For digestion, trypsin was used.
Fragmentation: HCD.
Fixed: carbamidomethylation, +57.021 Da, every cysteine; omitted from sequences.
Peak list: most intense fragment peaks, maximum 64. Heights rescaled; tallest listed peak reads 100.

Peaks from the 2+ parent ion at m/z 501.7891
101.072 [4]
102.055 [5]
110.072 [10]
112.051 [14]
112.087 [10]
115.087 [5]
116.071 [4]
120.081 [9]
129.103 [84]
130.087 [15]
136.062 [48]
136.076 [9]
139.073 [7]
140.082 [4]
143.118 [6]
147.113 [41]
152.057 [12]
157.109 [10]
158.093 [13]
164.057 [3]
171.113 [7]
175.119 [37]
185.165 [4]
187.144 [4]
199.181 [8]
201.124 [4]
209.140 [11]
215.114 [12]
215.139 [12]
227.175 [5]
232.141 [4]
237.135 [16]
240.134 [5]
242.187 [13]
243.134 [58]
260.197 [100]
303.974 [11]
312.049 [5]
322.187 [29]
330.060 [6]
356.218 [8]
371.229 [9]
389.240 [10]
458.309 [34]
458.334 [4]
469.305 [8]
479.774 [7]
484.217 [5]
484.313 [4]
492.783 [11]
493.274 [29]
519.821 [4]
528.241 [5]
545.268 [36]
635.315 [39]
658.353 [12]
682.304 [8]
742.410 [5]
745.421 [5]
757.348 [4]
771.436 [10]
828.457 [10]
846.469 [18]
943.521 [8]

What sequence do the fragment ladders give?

Precursor record: m/z 501.7891 | charge 2+ | neutral mass 1001.564 Da.

Reading the y ions from the C-terminus, with water plus a proton (19.018) as the start:
y1 175.119: +156.101 = R
y2 232.141: +57.022 = G
y4 458.309: +226.168 = perhaps L/I + L/I
y? 745.421: +287.112 = perhaps T + W (order unknown)
y? 846.469: +101.048 = T
What remains between the final y ion and the whole peptide (MH+)? 156.10 = R

b series from the N-terminal end, starting value H+ (1.007):
b? 545.268: +544.261 = a gap, left open
b? 658.353: +113.085 = L/I
b? 771.436: +113.083 = L/I
b? 828.457: +57.021 = G
Going from the last b ion to the whole peptide (MH+ minus water): 156.10 = R

Sequence with mass gaps: RT<gap 287.112>LLGR. Leu and Ile weigh the same, so both are written L.

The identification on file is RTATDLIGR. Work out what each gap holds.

287.112: ATD, 287.112 by calculation
Peptide mass: 1001.562 Da (calculated).

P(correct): 0.99
Ion assignments:
- 175.119: y(1)
- 232.141: y(2)
- 458.309: y(4)
- 745.421: y(7)
- 846.469: y(8)
- 545.268: b(5)
- 658.353: b(6)
- 771.436: b(7)
- 828.457: b(8)
- 157.109: y(1)-H2O
- 158.093: y(1)-NH3
- 215.114: y(2)-NH3
- 528.241: b(5)-NH3
- 492.783: p-H2O++
- 493.274: p-NH3++
- 112.087: imm R-NH3